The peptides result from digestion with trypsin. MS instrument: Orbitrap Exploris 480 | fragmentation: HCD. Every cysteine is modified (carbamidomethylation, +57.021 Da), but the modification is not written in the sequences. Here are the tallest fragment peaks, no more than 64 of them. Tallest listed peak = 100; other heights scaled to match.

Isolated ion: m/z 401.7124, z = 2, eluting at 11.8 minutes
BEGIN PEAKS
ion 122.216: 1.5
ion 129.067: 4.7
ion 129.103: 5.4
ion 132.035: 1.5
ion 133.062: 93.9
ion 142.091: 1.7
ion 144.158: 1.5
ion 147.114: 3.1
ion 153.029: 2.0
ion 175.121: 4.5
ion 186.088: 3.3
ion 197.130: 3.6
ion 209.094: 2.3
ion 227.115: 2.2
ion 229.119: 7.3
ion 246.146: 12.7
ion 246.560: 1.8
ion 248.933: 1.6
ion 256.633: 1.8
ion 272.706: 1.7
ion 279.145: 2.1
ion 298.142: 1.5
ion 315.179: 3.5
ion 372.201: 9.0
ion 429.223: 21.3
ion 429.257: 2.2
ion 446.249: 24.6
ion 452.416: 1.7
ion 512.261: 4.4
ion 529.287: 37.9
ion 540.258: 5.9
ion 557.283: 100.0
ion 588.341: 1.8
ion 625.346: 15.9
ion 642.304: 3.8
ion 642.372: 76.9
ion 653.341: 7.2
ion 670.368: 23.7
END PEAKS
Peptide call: RSAGGQLN, probability 0.99
Modified residues: none | Calculated monoisotopic mass: 801.4093 Da | Observed mass: 801.410 Da
Peak labels:
internal AG: 129.07
y1: 133.06
internal GQ: 186.09
b2-NH3: 227.12
y2-NH3: 229.12
y2: 246.15
b6 2+: 279.15
b3: 315.18
b4: 372.20
b5: 429.22
a6: 529.29
b6-NH3: 540.26
b6: 557.28
a7: 642.37
b7-NH3: 653.34
b7: 670.37